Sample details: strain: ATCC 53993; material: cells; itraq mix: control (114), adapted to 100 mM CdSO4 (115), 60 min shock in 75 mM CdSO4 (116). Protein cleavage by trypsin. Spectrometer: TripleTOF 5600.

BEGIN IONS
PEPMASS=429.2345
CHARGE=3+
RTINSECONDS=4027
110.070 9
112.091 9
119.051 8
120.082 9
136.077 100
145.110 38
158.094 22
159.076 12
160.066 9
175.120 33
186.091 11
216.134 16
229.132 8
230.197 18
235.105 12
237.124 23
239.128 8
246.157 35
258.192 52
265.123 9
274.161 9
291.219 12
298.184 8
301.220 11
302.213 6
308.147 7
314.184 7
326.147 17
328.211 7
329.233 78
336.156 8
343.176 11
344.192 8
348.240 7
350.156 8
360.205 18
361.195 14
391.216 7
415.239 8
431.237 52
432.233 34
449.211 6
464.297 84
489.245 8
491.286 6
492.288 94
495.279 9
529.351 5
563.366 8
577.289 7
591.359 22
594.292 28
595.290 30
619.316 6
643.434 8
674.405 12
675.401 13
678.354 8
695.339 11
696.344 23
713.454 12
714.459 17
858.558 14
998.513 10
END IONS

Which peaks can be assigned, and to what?
136.077 = imm. Y; 145.110 = cleaved tag; 158.094 = y1-NH3; 175.120 = y1; 229.132 = y2-NH3; 230.197 = a1; 246.157 = y2; 258.192 = b1; 329.233 = b2; 336.156 = int TYA; 343.176 = y3-NH3; 360.205 = y3; 431.237 = y4; 464.297 = a3; 492.288 = b3; 563.366 = a4; 591.359 = b4; 594.292 = y5; 674.405 = b5-H2O; 695.339 = y6

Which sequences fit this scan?
[iTRAQ4plex]-LAYVTYANAR
Estimated confidence: 0.99
Lower-ranked matches: none

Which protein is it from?
Tol-Pal system protein TolB (tolB, B7J3G8), residues 208 to 217.

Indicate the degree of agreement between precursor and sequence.
theoretical_mz=429.2389; error=-10.2 ppm.

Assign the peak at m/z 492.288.
The ion b3 accounts for m/z 492.288: the first 3 residues (LAY), charge 1+.

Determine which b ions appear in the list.
b1, b2, b3 and b4.